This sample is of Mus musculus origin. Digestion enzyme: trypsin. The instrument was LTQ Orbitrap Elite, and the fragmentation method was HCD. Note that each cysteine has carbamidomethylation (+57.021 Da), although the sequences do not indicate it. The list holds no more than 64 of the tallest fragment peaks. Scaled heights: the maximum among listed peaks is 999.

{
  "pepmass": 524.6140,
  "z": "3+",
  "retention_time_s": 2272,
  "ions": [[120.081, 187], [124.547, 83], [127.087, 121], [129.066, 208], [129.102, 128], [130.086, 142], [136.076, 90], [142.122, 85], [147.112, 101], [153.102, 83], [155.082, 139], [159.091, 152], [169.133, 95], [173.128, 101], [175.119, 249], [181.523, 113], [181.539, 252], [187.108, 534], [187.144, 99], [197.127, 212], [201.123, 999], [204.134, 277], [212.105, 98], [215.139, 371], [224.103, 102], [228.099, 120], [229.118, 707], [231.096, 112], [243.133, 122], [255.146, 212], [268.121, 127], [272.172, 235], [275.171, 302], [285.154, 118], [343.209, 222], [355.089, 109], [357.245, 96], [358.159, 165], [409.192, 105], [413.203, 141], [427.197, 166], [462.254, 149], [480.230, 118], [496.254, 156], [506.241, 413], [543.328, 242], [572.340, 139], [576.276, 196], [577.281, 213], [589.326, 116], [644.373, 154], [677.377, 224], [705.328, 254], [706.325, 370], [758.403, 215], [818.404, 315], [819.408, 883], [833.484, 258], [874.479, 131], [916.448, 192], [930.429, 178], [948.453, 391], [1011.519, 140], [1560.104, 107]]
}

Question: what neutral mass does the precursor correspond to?
Result 1570.820 Da; calc: (m/z − 1.00728) × 3.

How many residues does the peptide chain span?
15 amino acid residues.

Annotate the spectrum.
175.119 → y1
187.144 → a2
197.127 → b2-H2O
215.139 → b2
255.146 → y2-NH3
272.172 → y2
343.209 → y3
413.203 → b4-H2O
543.328 → y5
644.373 → y6

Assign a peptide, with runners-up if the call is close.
{"ITDTIGPTETSIAPR": "almost certain"}

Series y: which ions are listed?
y1, y2, y3, y5 and y6.

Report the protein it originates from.
BMP-2-inducible protein kinase (Bmp2k, Q91Z96), residues 354 to 368.

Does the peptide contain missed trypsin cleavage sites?
No site was missed.